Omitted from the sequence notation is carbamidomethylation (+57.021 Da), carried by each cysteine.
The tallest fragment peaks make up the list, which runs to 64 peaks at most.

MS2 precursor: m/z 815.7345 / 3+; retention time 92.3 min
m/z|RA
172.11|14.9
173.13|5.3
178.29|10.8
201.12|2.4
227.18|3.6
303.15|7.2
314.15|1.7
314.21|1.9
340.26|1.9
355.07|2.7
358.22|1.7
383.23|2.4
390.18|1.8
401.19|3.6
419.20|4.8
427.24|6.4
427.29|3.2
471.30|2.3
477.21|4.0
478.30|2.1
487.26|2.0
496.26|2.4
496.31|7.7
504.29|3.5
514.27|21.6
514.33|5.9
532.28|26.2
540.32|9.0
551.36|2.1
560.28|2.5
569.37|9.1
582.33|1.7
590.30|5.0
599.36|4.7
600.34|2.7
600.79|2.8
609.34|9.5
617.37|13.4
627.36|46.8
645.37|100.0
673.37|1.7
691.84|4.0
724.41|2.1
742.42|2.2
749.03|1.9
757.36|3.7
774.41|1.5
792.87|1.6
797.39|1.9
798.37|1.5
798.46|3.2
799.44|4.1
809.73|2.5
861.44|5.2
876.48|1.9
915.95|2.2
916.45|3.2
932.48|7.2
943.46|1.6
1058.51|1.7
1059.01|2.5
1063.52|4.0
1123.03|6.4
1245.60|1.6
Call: TVEDAVKEMLEHMASTLAQGER
Match confidence: fairly high, 90%
Molecular formula: C101H169N29O37S2
Calculated monoisotopic mass: 2444.1676 Da
Mass error: +5.8 ppm
Bond coverage: 10 of 21
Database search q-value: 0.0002
Interpreted peaks: 173.13 (a2) | 201.12 (b2) | 560.28 (y5) | 600.79 (y11(2+)) | 673.37 (y6) | 691.84 (b12(2+)) | 749.03 (y20(3+)) | 757.36 (b13(2+)) | 774.41 (y7) | 792.87 (b14(2+)) | 809.73 (precursor-H2O(3+)) | 861.44 (y8) | 915.95 (y16(2+)) | 916.45 (y16(2+) isotope) | 932.48 (y9) | 943.46 (b17(2+)) | 1058.51 (y19(2+)) | 1059.01 (y19(2+) isotope) | 1063.52 (y10) | 1123.03 (y20(2+)) | 1245.60 (b11)

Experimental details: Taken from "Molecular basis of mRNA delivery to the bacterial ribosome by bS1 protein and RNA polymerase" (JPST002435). Taxon: Escherichia coli. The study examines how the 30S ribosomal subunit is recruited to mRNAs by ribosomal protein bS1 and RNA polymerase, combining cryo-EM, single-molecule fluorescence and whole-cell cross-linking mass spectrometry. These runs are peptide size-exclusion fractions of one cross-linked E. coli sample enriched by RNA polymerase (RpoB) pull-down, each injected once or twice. Recorded for this sample: fraction: peptide SEC fraction 7. The digest was prepared with trypsin. Which instrument and fragmentation? Orbitrap Fusion Lumos and HCD.